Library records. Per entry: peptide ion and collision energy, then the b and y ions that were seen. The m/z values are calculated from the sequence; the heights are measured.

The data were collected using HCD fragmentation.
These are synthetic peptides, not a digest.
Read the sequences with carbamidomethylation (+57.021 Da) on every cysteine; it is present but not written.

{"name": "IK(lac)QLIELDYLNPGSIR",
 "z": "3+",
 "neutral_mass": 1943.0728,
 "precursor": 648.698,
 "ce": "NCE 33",
 "peaks": [[175.1190,24.8,"y(1)"],[265.1583,19.1,"y(5)++"],[288.2030,4.8,"y(2)"],[314.2074,18.0,"b(2)"],[375.2350,3.8,"y(3)"],[399.2420,3.3,"b(6)++"],[432.2565,10.5,"y(4)"],[442.2660,37.6,"b(3)"],[529.3093,100.0,"y(5)"],[555.3501,42.0,"b(4)"],[643.3522,77.4,"y(6)"],[668.4341,26.7,"b(5)"],[756.4363,37.9,"y(7)"],[797.4767,25.6,"b(6)"],[910.5608,4.3,"b(7)"],[919.4996,20.3,"y(8)"],[1025.5878,15.0,"b(8)"],[1034.5265,23.8,"y(9)"],[1147.6106,6.8,"y(10)"],[1188.6511,2.8,"b(9)"],[1276.6532,2.3,"y(11)"],[1389.7373,2.6,"y(12)"]]}

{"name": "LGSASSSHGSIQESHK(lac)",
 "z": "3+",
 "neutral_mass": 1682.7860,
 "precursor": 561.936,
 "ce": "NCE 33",
 "peaks": [[110.0706,19.0,"y(1)++"],[171.1128,23.0,"b(2)"],[258.1448,7.8,"b(3)"],[547.7649,14.4,"y(9)++"],[572.2675,5.2,"y(4)"],[591.2809,9.8,"y(10)++"],[634.7969,9.1,"y(11)++"],[678.3129,38.1,"y(12)++"],[713.8315,7.6,"y(13)++"],[757.3475,48.9,"y(14)++"],[785.8582,100.0,"y(15)++"],[900.4421,11.2,"y(7)"],[957.4636,25.6,"y(8)"],[1094.5225,9.8,"y(9)"]]}

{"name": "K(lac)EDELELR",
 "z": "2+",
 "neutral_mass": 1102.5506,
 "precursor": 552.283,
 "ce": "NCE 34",
 "peaks": [[175.1190,84.9,"y(1)"],[288.2030,2.7,"y(2)"],[330.1660,16.3,"b(2)"],[417.2456,100.0,"y(3)"],[445.1929,11.5,"b(3)"],[574.2355,2.3,"b(4)"],[687.3196,2.9,"b(5)"]]}

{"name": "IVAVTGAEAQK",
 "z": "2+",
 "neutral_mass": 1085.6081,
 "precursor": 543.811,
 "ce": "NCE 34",
 "peaks": [[147.1128,12.7,"y(1)"],[213.1598,60.1,"b(2)"],[275.1714,11.6,"y(2)"],[284.1969,38.6,"b(3)"],[346.2085,16.4,"y(3)"],[352.6823,1.4,"y(7)++"],[383.2653,2.1,"b(4)"],[475.2511,8.3,"y(4)"],[484.3130,0.7,"b(5)"],[487.2693,0.7,"y(10)++"],[546.2882,7.0,"y(5)"],[603.3097,30.2,"y(6)"],[704.3574,65.8,"y(7)"],[803.4258,26.2,"y(8)"],[874.4629,100.0,"y(9)"],[973.5313,12.9,"y(10)"]]}

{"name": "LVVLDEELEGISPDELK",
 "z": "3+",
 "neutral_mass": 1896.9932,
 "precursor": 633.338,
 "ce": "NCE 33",
 "peaks": [[147.1128,14.3,"y(1)"],[213.1598,40.1,"b(2)"],[260.1969,13.0,"y(2)"],[301.1632,8.9,"y(5)++"],[312.2282,20.6,"b(3)"],[344.6792,5.5,"y(6)++"],[389.2395,7.2,"y(3)"],[425.3122,5.7,"b(4)"],[504.2664,5.2,"y(4)"],[540.3392,4.7,"b(5)"],[601.3192,72.9,"y(5)"],[615.3167,5.4,"y(11)++"],[669.3818,6.7,"b(6)"],[688.3512,100.0,"y(6)"],[798.4244,22.6,"b(7)"],[801.4352,17.6,"y(7)"],[858.4567,69.2,"y(8)"],[911.5084,5.2,"b(8)"],[987.4993,29.2,"y(9)"],[1040.5510,5.6,"b(9)"],[1100.5834,8.2,"y(10)"],[1210.6565,7.0,"b(11)"]]}

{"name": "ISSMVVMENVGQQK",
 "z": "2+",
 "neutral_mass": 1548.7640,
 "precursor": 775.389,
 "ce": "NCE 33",
 "peaks": [[147.1128,6.5,"y(1)"],[201.1234,12.6,"b(2)"],[275.1714,9.5,"y(2)"],[288.1554,20.4,"b(3)"],[403.2299,6.8,"y(3)"],[419.1959,7.6,"b(4)"],[460.2514,51.0,"y(4)"],[518.2643,6.7,"b(5)"],[559.3198,16.6,"y(5)"],[617.3327,3.4,"b(6)"],[673.3628,27.1,"y(6)"],[802.4053,36.6,"y(7)"],[933.4459,87.9,"y(8)"],[1032.5143,100.0,"y(9)"],[1131.5826,37.4,"y(10)"],[1262.6232,8.8,"y(11)"],[1349.6552,10.6,"y(12)"],[1436.6873,7.1,"y(13)"]]}

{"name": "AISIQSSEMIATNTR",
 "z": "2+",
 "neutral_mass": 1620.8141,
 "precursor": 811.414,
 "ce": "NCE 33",
 "peaks": [[175.1190,20.8,"y(1)"],[185.1284,30.6,"b(2)"],[272.1605,26.9,"b(3)"],[390.2096,7.1,"y(3)"],[491.2572,16.6,"y(4)"],[562.2944,31.5,"y(5)"],[600.3351,3.6,"b(6)"],[675.3784,26.2,"y(6)"],[806.4189,22.8,"y(7)"],[935.4615,21.9,"y(8)"],[947.4503,3.9,"b(9)"],[1022.4935,37.3,"y(9)"],[1109.5255,100.0,"y(10)"],[1237.5841,64.2,"y(11)"],[1350.6682,10.6,"y(12)"],[1437.7002,17.7,"y(13)"]]}

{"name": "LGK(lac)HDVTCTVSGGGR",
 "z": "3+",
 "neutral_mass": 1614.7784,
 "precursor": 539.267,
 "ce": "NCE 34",
 "peaks": [[171.1128,3.3,"b(2)"],[175.1190,20.5,"y(1)"],[217.1113,0.9,"y(5)++"],[232.1404,0.9,"y(2)"],[289.1619,4.7,"y(3)"],[312.1610,9.2,"b(5)++"],[346.1833,23.0,"y(4)"],[361.6952,1.3,"b(6)++"],[371.2289,2.3,"b(3)"],[412.2191,3.6,"b(7)++"],[433.2154,100.0,"y(5)"],[508.2878,3.0,"b(4)"],[532.2838,25.8,"y(6)"],[623.3148,9.1,"b(5)"],[633.3315,17.5,"y(7)"],[722.3832,11.8,"b(6)"],[823.4308,10.5,"b(7)"]]}

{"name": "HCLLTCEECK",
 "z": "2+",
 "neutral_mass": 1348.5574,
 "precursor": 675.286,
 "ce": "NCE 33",
 "peaks": [[147.1128,47.9,"y(1)"],[298.0968,100.0,"b(2)"],[307.1435,62.3,"y(2)"],[393.1753,30.3,"b(6)++"],[411.1809,32.3,"b(3)"],[436.1860,10.5,"y(3)"],[524.2650,22.8,"b(4)"],[565.2286,8.3,"y(4)"],[625.3126,9.8,"b(5)"],[725.2593,20.5,"y(5)"],[785.3433,5.4,"b(6)"],[826.3069,46.9,"y(6)"],[914.3859,14.4,"b(7)"],[939.3911,40.5,"y(7)"],[1043.4285,16.5,"b(8)"],[1052.4751,54.2,"y(8)"],[1212.5057,55.8,"y(9)"]]}

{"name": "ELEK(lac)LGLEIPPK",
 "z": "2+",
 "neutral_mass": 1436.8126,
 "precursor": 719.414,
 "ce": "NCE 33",
 "peaks": [[147.1128,5.6,"y(1)"],[243.1339,75.5,"b(2)"],[372.1765,4.5,"b(3)"],[572.2926,26.3,"b(4)"],[685.3767,100.0,"b(5)"],[742.3981,11.7,"b(6)"],[855.4822,13.4,"b(7)"],[1194.6616,45.9,"b(10)"]]}

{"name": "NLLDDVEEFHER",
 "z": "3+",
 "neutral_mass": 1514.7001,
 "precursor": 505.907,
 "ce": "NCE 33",
 "peaks": [[175.1190,40.3,"y(1)"],[221.1139,8.8,"y(3)++"],[228.1343,27.1,"b(2)"],[294.6481,5.4,"y(4)++"],[304.1616,19.2,"y(2)"],[341.2183,10.3,"b(3)"],[359.1694,5.3,"y(5)++"],[423.6907,10.3,"y(6)++"],[441.2205,35.7,"y(3)"],[473.2249,17.8,"y(7)++"],[530.7383,11.6,"y(8)++"],[571.2722,2.6,"b(5)"],[588.2518,19.1,"y(9)++"],[588.2889,35.9,"y(4)"],[644.7938,12.6,"y(10)++"],[717.3315,52.5,"y(5)"],[846.3741,100.0,"y(6)"],[945.4424,18.6,"y(7)"],[1060.4694,22.4,"y(8)"],[1175.4963,20.4,"y(9)"]]}

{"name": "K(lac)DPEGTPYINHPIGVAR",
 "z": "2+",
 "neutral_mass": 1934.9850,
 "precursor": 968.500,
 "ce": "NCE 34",
 "peaks": [[175.1190,13.5,"y(1)"],[246.1561,6.6,"y(2)"],[316.1503,24.0,"b(2)"],[402.2459,14.6,"y(4)"],[413.2031,5.9,"b(3)"],[515.3300,3.6,"y(5)"],[542.2457,3.4,"b(4)"],[599.2672,3.0,"b(5)"],[612.3828,55.5,"y(6)"],[618.8460,21.4,"y(11)++"],[697.8806,2.8,"y(13)++"],[700.3148,12.1,"b(6)"],[749.4417,17.8,"y(7)"],[810.9283,19.6,"y(15)++"],[863.4846,26.1,"y(8)"],[976.5687,17.0,"y(9)"],[1139.6320,8.7,"y(10)"],[1236.6848,100.0,"y(11)"],[1324.6168,3.8,"b(11)"],[1337.7324,5.3,"y(12)"],[1394.7539,22.5,"y(13)"],[1620.8492,12.5,"y(15)"]]}

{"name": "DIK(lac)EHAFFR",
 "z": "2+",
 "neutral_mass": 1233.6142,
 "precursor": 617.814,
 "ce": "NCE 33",
 "peaks": [[175.1190,24.8,"y(1)"],[229.1183,14.6,"b(2)"],[322.1874,12.4,"y(2)"],[339.1795,19.0,"y(5)++"],[403.7008,3.9,"y(6)++"],[429.2344,25.0,"b(3)"],[469.2558,24.4,"y(3)"],[503.7589,83.5,"y(7)++"],[540.2929,48.2,"y(4)"],[558.2770,5.9,"b(4)"],[560.3009,17.6,"y(8)++"],[677.3518,86.4,"y(5)"],[695.3359,9.1,"b(5)"],[766.3730,10.0,"b(6)"],[806.3944,100.0,"y(6)"],[913.4414,6.9,"b(7)"],[1006.5105,78.9,"y(7)"],[1060.5098,3.0,"b(8)"]]}